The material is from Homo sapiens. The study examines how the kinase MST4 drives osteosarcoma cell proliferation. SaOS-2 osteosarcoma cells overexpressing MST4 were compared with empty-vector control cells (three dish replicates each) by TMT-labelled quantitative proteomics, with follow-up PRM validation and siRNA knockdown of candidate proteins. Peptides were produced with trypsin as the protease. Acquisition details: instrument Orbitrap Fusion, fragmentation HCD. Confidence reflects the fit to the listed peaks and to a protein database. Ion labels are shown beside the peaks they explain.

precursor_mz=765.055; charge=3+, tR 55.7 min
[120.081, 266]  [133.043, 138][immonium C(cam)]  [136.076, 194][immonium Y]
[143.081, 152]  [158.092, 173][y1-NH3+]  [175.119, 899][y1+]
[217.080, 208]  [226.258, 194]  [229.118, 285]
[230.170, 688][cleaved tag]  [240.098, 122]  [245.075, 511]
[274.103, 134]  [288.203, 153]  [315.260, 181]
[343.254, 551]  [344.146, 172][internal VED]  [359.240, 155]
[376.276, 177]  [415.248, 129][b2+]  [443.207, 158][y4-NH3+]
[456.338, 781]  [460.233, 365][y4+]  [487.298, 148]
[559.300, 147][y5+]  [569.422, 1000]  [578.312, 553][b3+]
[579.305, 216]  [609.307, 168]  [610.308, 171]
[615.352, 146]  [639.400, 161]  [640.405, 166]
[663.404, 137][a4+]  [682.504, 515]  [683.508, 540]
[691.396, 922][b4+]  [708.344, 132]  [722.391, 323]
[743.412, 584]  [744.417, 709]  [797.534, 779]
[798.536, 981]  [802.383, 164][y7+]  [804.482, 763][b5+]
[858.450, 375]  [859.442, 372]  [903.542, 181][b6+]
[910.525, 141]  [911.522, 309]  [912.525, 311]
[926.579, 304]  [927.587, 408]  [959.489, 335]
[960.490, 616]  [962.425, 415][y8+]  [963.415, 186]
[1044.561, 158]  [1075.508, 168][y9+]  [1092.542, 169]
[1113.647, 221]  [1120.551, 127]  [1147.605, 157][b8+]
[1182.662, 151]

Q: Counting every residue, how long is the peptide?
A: Residues: 18.

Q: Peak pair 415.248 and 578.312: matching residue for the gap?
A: Observed difference: 163.064. Matching residue: tyrosine (Y). Residue mass: 163.063.

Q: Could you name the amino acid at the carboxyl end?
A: Residue: arginine (R).

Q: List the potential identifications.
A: (tmt)-ANYLIVEDAIC(cam)NEVGPMR (99%)

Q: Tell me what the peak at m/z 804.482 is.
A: The m/z 804.482 peak is b5+, meaning the first 5 residues (ANYLI), charge 1+.

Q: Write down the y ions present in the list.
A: y1, y4, y5, y7, y8 and y9.